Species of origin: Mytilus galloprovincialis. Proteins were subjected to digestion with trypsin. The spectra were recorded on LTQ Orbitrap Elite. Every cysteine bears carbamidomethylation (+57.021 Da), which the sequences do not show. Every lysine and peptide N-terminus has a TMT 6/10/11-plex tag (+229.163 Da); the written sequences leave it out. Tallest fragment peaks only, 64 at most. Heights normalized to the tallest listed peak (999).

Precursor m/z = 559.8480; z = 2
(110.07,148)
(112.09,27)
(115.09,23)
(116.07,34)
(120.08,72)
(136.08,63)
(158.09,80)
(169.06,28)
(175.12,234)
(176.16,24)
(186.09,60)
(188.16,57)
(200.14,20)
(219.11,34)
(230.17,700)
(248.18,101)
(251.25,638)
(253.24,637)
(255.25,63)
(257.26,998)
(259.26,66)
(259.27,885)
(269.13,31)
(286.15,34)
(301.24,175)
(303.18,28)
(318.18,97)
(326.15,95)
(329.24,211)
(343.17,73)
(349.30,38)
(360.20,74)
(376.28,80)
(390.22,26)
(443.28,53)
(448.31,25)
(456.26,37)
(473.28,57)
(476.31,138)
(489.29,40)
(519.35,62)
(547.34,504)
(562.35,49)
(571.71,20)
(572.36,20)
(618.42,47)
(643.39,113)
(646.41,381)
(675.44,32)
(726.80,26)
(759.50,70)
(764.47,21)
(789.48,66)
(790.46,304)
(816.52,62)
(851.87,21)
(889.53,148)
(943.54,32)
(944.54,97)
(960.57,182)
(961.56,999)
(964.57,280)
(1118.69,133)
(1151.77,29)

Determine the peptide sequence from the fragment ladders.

Precursor m/z 559.8480 at 2+ works out to 1117.681 Da neutral mass.

The y ions, taken from the C-terminus, build up from water plus a proton (19.018):
y1 175.12: +156.10 = R
y2 303.18: +128.06 = Q
y3 360.20: +57.02 = G
y4 473.28: +113.08 = L/I
y5 572.36: +99.08 = V
y6 643.39: +71.03 = A
y7 790.46: +147.07 = F
Subtract the last y ion from the whole peptide (MH+): 328.23 = V with the terminal +229.16

We read the b series from the N-terminus, starting from a proton (1.007):
b1 329.24: +328.23 = V with the terminal +229.16
b2 476.31: +147.07 = F
b3 547.34: +71.03 = A
b4 646.41: +99.07 = V
b5 759.50: +113.09 = L/I
b6 816.52: +57.02 = G
What is left from the last b ion to MH+ less water: 284.16 = a gap that fits Q + R (order open)

Result: VFAVIGQR, 1117.681 Da (calculated). The mass differences alone cannot distinguish L from I.

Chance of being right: 99%
Annotation:
112.09 R-NH3 immonium
120.08 F immonium
158.09 y1-NH3
175.12 y1
230.17 intact tag
286.15 y2-NH3
301.24 a1
303.18 y2
318.18 internal-FAV
329.24 b1
343.17 y3-NH3
360.20 y3
448.31 a2
456.26 y4-NH3
473.28 y4
476.31 b2
519.35 a3
547.34 b3
572.36 y5
618.42 a4
643.39 y6
646.41 b4
759.50 b5
790.46 y7
816.52 b6
1118.69 precursor